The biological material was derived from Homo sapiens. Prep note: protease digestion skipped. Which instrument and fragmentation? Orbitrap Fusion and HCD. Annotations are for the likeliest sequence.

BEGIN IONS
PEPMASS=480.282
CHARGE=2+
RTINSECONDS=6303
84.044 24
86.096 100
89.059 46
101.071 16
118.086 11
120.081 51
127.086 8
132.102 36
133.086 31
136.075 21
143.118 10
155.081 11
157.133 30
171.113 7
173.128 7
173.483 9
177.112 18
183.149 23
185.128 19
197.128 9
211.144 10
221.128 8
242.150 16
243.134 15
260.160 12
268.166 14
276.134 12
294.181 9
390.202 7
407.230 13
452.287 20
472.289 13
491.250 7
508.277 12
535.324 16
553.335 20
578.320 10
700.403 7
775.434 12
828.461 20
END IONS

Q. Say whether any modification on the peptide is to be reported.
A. No modification to report.

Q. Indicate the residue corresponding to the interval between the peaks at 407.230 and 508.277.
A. Gap 101.047: threonine (T), residue mass 101.048.

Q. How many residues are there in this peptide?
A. 9 residues long.

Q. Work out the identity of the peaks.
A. y1 at 132.102 | y2 at 260.160 | y3 at 407.230 | y4 at 508.277 | y7 at 775.434 | b2 at 185.128 | b3 at 242.150 | b5 at 452.287 | b6 at 553.335 | b7 at 700.403 | b8 at 828.461 | y2-17 at 243.134 | y3-17 at 390.202 | y4-17 at 491.250 | b6-18 at 535.324 | a2 at 157.133 | int. GP-28 at 127.086 | int. LG-28 at 143.118 | int. GP at 155.081 | int. LG at 171.113 | int. PL-28 at 183.149 | int. PL at 211.144 | int. LGP at 268.166 | int. FQ at 276.134 | imm. Q-17 at 84.044 | imm. L/I at 86.096 | imm. Q at 101.071 | imm. F at 120.081

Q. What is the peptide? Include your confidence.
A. ALGPLTFQL (secure)